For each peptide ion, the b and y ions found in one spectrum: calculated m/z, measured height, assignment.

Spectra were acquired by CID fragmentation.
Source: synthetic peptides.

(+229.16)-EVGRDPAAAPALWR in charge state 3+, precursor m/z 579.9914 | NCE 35
175.119	20	y1
321.690	40	y5 2+
336.206	110	b4 2+
359.213	30	b1
393.719	999	b5 2+
458.281	20	b2
474.282	10	y3
477.764	20	b7 2+
513.282	40	b8 2+
515.303	20	b3
545.319	40	y4
548.801	60	b9 2+
597.327	10	b10 2+
632.846	120	b11 2+
642.372	110	y5
689.388	330	b12 2+
690.381	120	y13 2+
713.409	30	y6
782.428	90	b13 2+
784.446	50	y7
952.536	350	y9
954.521	40	b7
1067.563	10	y10

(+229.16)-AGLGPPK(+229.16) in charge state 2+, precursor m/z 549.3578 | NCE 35
301.207	190	b1
358.229	320	b2
376.276	330	y1
471.313	719	b3
473.328	210	y2
528.334	759	b4
570.381	539	y3
625.387	50	b5
627.403	999	y4
740.487	160	y5
797.508	320	y6

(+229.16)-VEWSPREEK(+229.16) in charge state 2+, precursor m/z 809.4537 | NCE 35
329.239	304	b1
376.276	402	y1
444.261	98	y5 2+
458.281	695	b2
487.777	130	y6 2+
492.777	54	b6 2+
505.318	228	y2
557.298	109	b7 2+
580.817	999	y7 2+
621.819	456	b8 2+
634.361	217	y3
644.361	326	b3
645.338	141	y8 2+
731.393	901	b4
790.462	109	y4
828.445	22	b5
887.515	478	y5
974.547	380	y6
984.546	141	b6
1113.589	228	b7
1160.626	760	y7
1242.632	358	b8
1289.669	576	y8

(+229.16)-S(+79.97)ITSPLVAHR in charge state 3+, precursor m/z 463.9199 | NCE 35
156.593	20	y2 2+
175.119	180	y1
192.111	40	y3 2+
241.645	100	y4 2+
298.187	40	y5 2+
312.178	160	y2
346.714	999	y6 2+
383.215	709	y3
390.230	340	y7 2+
397.169	60	b1
440.754	100	y8 2+
482.283	969	y4
497.296	20	y9 2+
510.253	20	b2
595.367	200	y5
608.320	80	b9 2+
611.300	30	b3
692.420	160	y6
698.332	170	b4
779.452	30	y7
795.385	10	b5
908.469	230	b6
1007.538	10	b7
1078.575	10	b8

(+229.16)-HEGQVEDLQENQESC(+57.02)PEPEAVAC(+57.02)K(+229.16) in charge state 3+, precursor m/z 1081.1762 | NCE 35
367.229	20	b1
376.276	60	y1
455.235	10	b6 2+
496.272	30	b2
502.276	80	y7 2+
512.748	50	b7 2+
536.306	120	y2
553.293	20	b3
569.291	20	b8 2+
607.344	300	y3
615.323	130	y9 2+
633.320	30	b9 2+
681.352	60	b4
695.339	80	y10 2+
697.841	90	b10 2+
706.412	170	y4
738.855	10	y11 2+
754.863	100	b11 2+
777.449	120	y5
780.420	80	b5
818.892	220	b12 2+
867.405	30	y13 2+
883.413	480	b13 2+
906.492	30	y6
909.463	180	b6
924.427	50	y14 2+
926.929	180	b14 2+
988.948	50	y15 2+
1003.544	799	y7
1006.945	300	b15 2+
1024.490	240	b7
1052.978	10	y16 2+
1055.471	20	b16 2+
1109.520	20	y17 2+
1119.992	559	b17 2+
1132.587	50	y8
1137.574	160	b8
1168.519	20	b18 2+
1229.640	999	y9
1231.554	200	y19 2+
1233.040	180	b19 2+
1265.632	170	b9
1268.558	150	b20 2+
1318.093	290	b21 2+
1345.118	30	y21 2+
1353.611	80	b22 2+
1373.629	20	y22 2+
1389.670	150	y10
1394.675	140	b10
1433.626	50	b23 2+
1438.150	10	y23 2+
1476.702	170	y11
1508.718	80	b11
1605.745	40	y12
1636.776	40	b12
1733.804	10	y13
1765.819	40	b13
1852.851	20	b14